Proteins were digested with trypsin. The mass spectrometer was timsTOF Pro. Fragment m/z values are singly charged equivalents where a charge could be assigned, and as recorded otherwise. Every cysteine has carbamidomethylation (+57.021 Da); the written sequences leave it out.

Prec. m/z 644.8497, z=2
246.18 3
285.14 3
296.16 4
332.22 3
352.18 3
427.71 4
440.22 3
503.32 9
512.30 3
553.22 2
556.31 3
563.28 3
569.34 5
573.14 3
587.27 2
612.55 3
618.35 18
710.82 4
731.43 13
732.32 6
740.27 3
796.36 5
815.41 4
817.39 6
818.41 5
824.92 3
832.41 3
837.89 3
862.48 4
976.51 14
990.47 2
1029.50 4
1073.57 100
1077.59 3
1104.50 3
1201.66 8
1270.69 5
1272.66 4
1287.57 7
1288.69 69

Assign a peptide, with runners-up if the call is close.
SKPNMIDAATLK
Probability correct: 99%

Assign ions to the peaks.
m/z 503.32: y5
m/z 563.28: b11-17^2
m/z 618.35: y6
m/z 731.43: y7
m/z 862.48: y8
m/z 976.51: y9
m/z 1029.50: b10
m/z 1073.57: y10
m/z 1201.66: y11
m/z 1288.69: precursor

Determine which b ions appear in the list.
b10.